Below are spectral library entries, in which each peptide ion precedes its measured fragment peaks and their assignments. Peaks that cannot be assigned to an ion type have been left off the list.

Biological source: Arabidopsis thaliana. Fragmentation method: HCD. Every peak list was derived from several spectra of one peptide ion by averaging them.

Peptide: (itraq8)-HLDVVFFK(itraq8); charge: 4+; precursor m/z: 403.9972
110.07  14 "imm(H)", 221.64  19 "b1++", 278.18  5 "b2++", 305.21  3 "intact tag",
335.69  100 "b3++", 385.23  10 "b4++", 414.27  3 "a1+", 442.27  16 "b1+",
451.31  16 "y1+", 670.38  11 "b3+", 769.44  4 "b4+"
Confidence: 98%

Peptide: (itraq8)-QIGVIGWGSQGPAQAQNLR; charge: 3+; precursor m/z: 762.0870
101.07  20 "imm(Q)", 127.09  15 "internal GP-CO", 155.08  15 "internal GP", 159.09  93 "imm(W)",
175.12  42 "y1+", 200.10  15 "internal AQ", 216.11  13 "internal GW-CO", 244.11  17 "internal GW",
288.20  15 "y2+", 297.16  22 "internal PAQ", 305.21  9 "intact tag", 385.22  14 "y3-NH3+",
402.24  11 "y3+", 405.27  14 "a1+", 433.27  100 "b1+", 530.30  13 "y4+",
546.35  25 "b2+", 601.34  30 "y5+", 603.37  83 "b3+", 674.45  24 "a4+",
702.44  55 "b4+", 729.40  20 "y6+", 800.44  17 "y7+", 815.53  20 "b5+",
872.55  24 "b6+", 897.49  35 "y8+", 954.51  42 "y9+"
Confidence: 99%

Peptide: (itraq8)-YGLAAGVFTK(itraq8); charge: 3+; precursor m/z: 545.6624
136.08  100 "imm(Y)", 305.21  15 "intact tag", 440.28  7 "a1+", 451.31  71 "y1+",
468.27  22 "b1+", 525.29  51 "b2+", 552.36  22 "y2+", 610.38  16 "a3+",
638.38  39 "b3+", 699.43  9 "y3+", 709.41  27 "b4+", 837.47  16 "b6+"
Confidence: 99%

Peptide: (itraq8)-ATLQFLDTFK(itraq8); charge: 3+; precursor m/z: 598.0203
101.07  22 "imm(Q)", 305.21  21 "intact tag", 376.25  99 "b1+", 451.31  82 "y1+",
459.28  90 "b2-H2O+", 477.29  93 "b2+", 562.38  15 "a3+", 572.36  26 "b3-H2O+",
590.38  53 "b3+", 690.45  17 "a4+", 718.43  100 "b4+", 865.51  15 "b5+"
Confidence: 99%

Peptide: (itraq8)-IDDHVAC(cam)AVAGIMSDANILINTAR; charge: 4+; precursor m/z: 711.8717
104.05  26 "imm(M)", 110.07  36 "imm(H)", 175.12  38 "y1+", 393.21  97 "b4++",
442.74  53 "b5++", 461.25  27 "y4+", 478.26  74 "b6++", 558.27  90 "b7++",
574.33  46 "y5+", 593.79  100 "b8++", 643.33  32 "b9++", 648.35  46 "b3+",
687.41  67 "y6+", 707.36  27 "b11++", 785.40  36 "b4+", 884.47  19 "b5+"
Confidence: 99%